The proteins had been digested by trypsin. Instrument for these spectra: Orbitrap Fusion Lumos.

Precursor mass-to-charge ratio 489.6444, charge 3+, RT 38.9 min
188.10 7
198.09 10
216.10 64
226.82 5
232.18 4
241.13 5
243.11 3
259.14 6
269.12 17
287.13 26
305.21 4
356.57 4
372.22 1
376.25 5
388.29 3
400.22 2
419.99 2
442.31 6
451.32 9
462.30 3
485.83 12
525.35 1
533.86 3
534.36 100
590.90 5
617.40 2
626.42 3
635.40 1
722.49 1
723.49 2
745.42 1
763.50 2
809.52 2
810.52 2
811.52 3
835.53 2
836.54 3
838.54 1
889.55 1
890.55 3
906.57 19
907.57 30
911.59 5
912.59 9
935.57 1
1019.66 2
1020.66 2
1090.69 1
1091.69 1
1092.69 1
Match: NTAIPSK[+304.2071]K[+304.2071] (0.99)
Calculated monoisotopic mass: 1465.9114 Da | Error: +0.0 ppm | Cleavages seen: 6 of 7 | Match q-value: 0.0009 | From protein: Chaperone protein DnaK (dnaK, Q6MNF8) | Location: 407-414 | Taxon: Bdellovibrio bacteriovorus | Neutral mass: 1465.911 Da | Order taken from the database: N1-T2
Peaks accounted for:
451.32: y1
442.31: y2 2+
485.83: y3 2+
534.36: y4 2+
590.90: y5 2+
626.42: y6 2+
216.10: b2
287.13: b3
400.22: b4
525.35: y4-H2O 2+
198.09: b2-H2O
269.12: b3-H2O
188.10: a2
259.14: a3
372.22: a4
617.40: PSK[+304.2071] internal
305.21: tag ion